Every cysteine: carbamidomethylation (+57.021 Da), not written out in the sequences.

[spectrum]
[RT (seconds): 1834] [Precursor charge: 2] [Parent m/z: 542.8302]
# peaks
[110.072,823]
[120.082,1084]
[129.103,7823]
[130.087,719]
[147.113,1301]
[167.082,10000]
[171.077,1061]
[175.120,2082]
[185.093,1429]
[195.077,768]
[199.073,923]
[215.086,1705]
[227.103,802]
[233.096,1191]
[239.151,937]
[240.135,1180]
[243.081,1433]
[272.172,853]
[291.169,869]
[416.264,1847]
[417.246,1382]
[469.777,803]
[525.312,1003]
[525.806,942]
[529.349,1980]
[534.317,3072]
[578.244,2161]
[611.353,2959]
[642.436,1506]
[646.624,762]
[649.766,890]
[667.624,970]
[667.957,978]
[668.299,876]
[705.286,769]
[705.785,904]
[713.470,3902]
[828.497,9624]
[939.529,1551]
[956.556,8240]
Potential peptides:
  KQDALILQR [99%]
Chemical formula: C47H85N15O14
Theoretical neutral mass: 1083.6400 Da
Mass error: +5.3 ppm
Bonds covered: 7 of 8
Protein match: tRNA-splicing endonuclease subunit Sen2 (TSEN2, Q8NCE0)
Position in protein: 224-232
Annotation: {"175.12": "y1", "416.26": "y3", "529.35": "y4", "642.44": "y5", "713.47": "y6", "828.50": "y7", "956.56": "y8", "939.53": "y8-NH3", "469.78": "y8-H2O++", "239.15": "b2-H2O", "240.14": "b2-NH3", "534.32": "prec-NH3++"}

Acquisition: Taxon: Homo sapiens. Fragmentation mode: HCD.